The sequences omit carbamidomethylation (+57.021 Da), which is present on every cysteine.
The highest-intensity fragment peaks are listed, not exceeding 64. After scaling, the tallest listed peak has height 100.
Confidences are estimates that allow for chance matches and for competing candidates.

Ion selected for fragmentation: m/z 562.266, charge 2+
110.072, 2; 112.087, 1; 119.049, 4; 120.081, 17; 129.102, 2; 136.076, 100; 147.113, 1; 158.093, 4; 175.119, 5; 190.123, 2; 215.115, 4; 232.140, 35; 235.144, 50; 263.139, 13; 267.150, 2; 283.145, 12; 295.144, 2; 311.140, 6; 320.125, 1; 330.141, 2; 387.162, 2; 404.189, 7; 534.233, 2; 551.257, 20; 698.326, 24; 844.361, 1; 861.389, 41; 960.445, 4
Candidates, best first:
  YVYFFGDGR	high
Mods: none
Theoretical neutral mass: 1122.5134 Da
Explained intensity: 96%
Bond coverage: 6 of 8
Source protein: Pyruvate, phosphate dikinase (ppdK, S6A7V9)
Residues: 6-14
Observed mass: 1122.517 Da
Order not fixed by the main ion series: Y1-V2, G6-D7
Labelled peaks: 136.076 = immonium Y | 235.144 = a2 | 861.389 = y7 | 232.140 = y2 | 698.326 = y6 | 551.257 = y5 | 120.081 = immonium F | 263.139 = b2 | 283.145 = int. YF-CO | 404.189 = y4 | 311.140 = int. YF | 175.119 = y1 | 158.093 = y1-NH3 | 215.115 = y2-NH3 | 534.233 = y5-NH3 | 267.150 = int. FF-CO | 387.162 = y4-NH3 | 295.144 = int. FF | 330.141 = y3-NH3 | 112.087 = immonium R-NH3 | 320.125 = int. FGD | 844.361 = y7-NH3

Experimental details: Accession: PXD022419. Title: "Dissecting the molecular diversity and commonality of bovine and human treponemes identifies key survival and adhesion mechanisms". Recorded for this sample: organism: Treponema pedis; material: cell pellet. The peptides come from proteins digested with trypsin. MS used: Q Exactive.